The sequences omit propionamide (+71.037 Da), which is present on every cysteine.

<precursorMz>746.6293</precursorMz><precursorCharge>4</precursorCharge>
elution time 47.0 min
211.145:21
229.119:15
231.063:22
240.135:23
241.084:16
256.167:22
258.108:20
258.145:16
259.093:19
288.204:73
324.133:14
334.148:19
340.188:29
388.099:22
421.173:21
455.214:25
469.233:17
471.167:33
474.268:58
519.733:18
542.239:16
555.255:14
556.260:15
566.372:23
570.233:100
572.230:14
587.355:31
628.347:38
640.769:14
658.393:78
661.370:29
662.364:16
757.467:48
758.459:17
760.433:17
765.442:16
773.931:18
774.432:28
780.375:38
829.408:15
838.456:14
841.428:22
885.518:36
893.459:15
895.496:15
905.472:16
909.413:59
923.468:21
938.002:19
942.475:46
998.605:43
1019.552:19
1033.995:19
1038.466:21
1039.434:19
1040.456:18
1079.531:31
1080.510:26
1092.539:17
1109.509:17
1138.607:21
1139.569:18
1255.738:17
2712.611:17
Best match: DHAM(ox)VPLEEAAQEYQEKLQVALGELR 99%
Elemental formula: C129H207N35O44S; Calculated monoisotopic mass: 2982.4757 Da; Explained intensity: 62%; Bonds covered: 18 of 25; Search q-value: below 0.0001; From protein: E3 ubiquitin-protein ligase TRIM21 (TRIM21, P19474); Protein positions: 122-147; Protein's organism: Homo sapiens; Order not fixed by the main ion series: D1-A3, A11-Q12, Y14-Q15, E16-K17, G23-E24, L25-R26
Peak labels:
- 211.145: int(PL)
- 240.135: int(EK-18)
- 241.084: int(EE-18)
- 258.108: int(QE)
- 258.145: int(EK)
- 259.093: int(EE)
- 288.204: y2
- 324.133: b3
- 334.148: b6^2
- 340.188: int(PLE)
- 421.173: int(QEY)
- 455.214: b8^2
- 469.233: int(PLEE)
- 471.167: b4
- 474.268: y4
- 519.733: b9^2
- 542.239: a5
- 555.255: b10^2
- 570.233: b5
- 587.355: y5
- 658.393: y6
- 757.467: y7
- 773.931: y13^2
- 774.432: y13^2 iso1
- 780.375: b7
- 838.456: y14^2
- 885.518: y8
- 909.413: b8
- 938.002: y16^2
- 998.605: y9
- 1038.466: b9
- 1109.509: b10
- 1255.738: y11

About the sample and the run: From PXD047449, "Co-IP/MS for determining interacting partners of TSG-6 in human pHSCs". Biological source: Homo sapiens. Sample details: material: primary hepatic stellate cells; treatment: vehicle (PBS); time: 1 h; extract: anti-His tag co-immunoprecipitation. The protein sample was treated with trypsin for digestion. Instrument: Orbitrap Fusion; fragmentation: HCD.